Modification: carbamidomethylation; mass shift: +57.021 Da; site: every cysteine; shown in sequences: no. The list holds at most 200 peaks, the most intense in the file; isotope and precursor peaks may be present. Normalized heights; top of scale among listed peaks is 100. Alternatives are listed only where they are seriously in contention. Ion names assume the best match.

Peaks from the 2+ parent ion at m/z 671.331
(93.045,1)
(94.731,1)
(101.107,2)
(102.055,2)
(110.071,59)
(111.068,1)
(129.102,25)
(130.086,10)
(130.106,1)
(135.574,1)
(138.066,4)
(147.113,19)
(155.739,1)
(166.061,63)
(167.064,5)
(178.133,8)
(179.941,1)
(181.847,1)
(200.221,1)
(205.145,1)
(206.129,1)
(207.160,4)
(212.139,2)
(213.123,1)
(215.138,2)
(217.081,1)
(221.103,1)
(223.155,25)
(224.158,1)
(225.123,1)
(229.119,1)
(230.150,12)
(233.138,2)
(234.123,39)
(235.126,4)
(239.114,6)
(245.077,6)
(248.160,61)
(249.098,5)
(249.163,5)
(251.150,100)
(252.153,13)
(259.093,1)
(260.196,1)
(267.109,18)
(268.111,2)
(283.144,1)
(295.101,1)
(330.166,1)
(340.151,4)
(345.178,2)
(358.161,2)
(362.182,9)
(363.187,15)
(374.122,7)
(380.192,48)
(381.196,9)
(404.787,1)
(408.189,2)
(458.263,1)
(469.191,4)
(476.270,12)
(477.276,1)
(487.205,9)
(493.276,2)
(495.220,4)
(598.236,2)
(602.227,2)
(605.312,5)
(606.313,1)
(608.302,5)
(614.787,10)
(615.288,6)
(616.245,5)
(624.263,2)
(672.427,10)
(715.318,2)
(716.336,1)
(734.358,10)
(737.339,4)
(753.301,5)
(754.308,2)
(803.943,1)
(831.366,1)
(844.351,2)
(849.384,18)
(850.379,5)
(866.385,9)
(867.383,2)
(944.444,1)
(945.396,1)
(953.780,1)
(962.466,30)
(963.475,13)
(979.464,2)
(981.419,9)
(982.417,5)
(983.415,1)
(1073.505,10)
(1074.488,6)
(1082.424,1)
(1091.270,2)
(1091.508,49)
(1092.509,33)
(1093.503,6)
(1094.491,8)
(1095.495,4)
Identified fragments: 101.107: imm. K | 102.055: imm. E | 110.071: imm. H | 129.102: y1-H2O | 130.086: y1-NH3 | 130.106: y1-H2O isotope | 147.113: y1 | 217.081: internal DT | 223.155: a2 | 224.158: a2 isotope | 229.119: internal ID | 230.150: y2-H2O | 233.138: b2-H2O | 239.114: internal HE-CO | 245.077: internal DE | 248.160: y2 | 249.098: internal HE-H2O | 249.163: y2 isotope | 251.150: b2 | 252.153: b2 isotope | 259.093: internal EE | 267.109: internal HE | 268.111: internal HE isotope | 330.166: internal LDT | 340.151: internal EID-H2O | 345.178: y3-H2O | 358.161: internal EID | 362.182: b3-H2O | 363.187: y3 | 374.122: internal DEE | 380.192: b3 | 381.196: b3 isotope | 458.263: y4-H2O | 476.270: y4 | 477.276: y4 isotope | 487.205: internal EIDE | 493.276: b4 | 495.220: internal HEID | 605.312: y5 | 606.313: y5 isotope | 608.302: b5 | 614.787: y10^2+ | 615.288: y10^2+ isotope | 734.358: y6 | 737.339: b6 | 831.366: y7-H2O | 849.384: y7 | 866.385: b7 | 867.383: b7 isotope | 962.466: y8 | 963.475: y8 isotope | 979.464: b8 | 1073.505: y9-H2O | 1074.488: y9-NH3 | 1091.508: y9 | 1092.509: y9 isotope | 1093.503: y9 2nd isotope | 1094.491: b9 | 1095.495: b9 isotope
Likeliest peptide: IHEIDEELDTK 0.99
PTMs: none; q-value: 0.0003; Residues the ladder does not order: none

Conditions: The sample: organism: Helicobacter pylori. Proteins were digested with trypsin.